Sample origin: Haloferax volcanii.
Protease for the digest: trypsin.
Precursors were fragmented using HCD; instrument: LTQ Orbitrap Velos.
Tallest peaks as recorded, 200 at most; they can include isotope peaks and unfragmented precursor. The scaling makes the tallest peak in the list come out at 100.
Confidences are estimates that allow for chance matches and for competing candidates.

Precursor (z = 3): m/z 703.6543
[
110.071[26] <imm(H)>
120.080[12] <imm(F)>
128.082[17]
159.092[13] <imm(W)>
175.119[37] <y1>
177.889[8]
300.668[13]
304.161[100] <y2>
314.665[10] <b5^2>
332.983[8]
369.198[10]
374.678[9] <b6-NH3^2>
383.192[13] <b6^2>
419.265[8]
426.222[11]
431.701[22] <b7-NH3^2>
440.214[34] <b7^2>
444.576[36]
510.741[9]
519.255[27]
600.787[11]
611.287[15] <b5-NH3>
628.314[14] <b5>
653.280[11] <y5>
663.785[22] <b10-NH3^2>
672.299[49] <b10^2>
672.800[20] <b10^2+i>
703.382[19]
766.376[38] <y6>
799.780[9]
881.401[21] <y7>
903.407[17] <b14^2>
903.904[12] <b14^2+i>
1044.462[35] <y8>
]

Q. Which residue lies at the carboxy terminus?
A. Arginine (R)

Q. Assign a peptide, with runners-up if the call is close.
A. RRGEEHNWYDLSFDER
Confidence: 0.99